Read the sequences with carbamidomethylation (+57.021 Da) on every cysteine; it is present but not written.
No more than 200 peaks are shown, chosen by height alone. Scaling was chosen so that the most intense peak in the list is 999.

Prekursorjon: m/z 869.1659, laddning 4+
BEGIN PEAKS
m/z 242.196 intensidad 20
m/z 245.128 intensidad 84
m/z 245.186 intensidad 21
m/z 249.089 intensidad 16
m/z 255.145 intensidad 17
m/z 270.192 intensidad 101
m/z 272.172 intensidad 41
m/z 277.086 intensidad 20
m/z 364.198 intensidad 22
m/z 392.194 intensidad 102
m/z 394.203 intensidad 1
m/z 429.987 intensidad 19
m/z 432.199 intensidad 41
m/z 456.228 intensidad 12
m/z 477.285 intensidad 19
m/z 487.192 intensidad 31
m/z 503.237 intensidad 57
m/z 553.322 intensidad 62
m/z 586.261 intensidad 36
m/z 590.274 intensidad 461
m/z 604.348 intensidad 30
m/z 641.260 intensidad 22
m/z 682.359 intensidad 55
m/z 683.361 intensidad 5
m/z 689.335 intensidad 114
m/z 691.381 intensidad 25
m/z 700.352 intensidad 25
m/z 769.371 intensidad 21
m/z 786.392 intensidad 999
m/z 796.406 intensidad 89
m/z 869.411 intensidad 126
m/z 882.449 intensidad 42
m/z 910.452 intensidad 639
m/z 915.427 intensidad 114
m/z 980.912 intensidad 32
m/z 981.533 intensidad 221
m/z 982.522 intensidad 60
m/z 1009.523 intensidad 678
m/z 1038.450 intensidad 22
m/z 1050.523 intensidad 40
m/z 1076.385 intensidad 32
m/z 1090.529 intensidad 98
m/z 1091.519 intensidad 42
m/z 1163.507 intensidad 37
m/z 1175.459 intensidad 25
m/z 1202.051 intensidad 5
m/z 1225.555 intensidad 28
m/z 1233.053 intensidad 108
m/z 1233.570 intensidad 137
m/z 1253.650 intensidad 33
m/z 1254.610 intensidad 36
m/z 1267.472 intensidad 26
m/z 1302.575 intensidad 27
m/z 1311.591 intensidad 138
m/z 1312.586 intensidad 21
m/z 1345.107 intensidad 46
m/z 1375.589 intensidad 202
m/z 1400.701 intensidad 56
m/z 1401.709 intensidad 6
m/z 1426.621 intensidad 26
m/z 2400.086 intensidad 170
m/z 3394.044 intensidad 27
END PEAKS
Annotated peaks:
272.172: y2 +PR
432.199: y3 +C
503.237: y4 +A
590.274: y5 +S
689.335: y6 +V
786.392: y7 +P
915.427: y8 +E
1163.507: y10 +TM[+15.9949]
1375.589: y12 +PD
980.912: y17²⁺
1233.053: y21²⁺
270.192: b2 +RI
553.322: b4 +PW
682.359: b5 +E
796.406: b6 +N
910.452: b7 +N
1009.523: b8 +V
1253.650: b10 +PF
1400.701: b11 +F
700.352: b17³⁺
255.145: y2-NH3
769.371: y7-NH3
1311.591: y12-CH4SO
1426.621: y13-CH4SO
242.196: a2
882.449: a7
245.128: int(PF)
249.089: int(TM[+15.9949])
277.086: int(M[+15.9949]E)
392.194: int(PFF)
487.192: int(SFHD)
604.348: int(PFFLV)
641.260: int(PWENN)
691.381: int(PFFLVS)
683.361: b5 M+1
1312.586: y12-CH4SO M+1
1401.709: b11 M+1
Suggested sequence: RIPWENNVPFFLVSFHDPDTM[+15.9949]EPVSACPR, probability 99%
Modified residues: oxidation on M21 | Share of listed intensity explained: 78% | Bond coverage: 18 of 28 | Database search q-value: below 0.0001 | Species: Sordaria macrospora | Residues the ladder does not order: R1-I2, P3-W4, P9-F10, V13-D17, P18-D19, T20-M21, P28-R29

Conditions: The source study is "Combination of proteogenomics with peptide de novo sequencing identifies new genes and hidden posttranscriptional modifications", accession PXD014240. The origin of the sample is Sordaria macrospora. Recorded for this sample: strain: R19027 (wild type); genotype: wild type; genome: PRJNA391581; material: mycelium; time: 7 days; medium: BMM liquid medium; method: trypsin digestion, pH 8. The protease here was trypsin.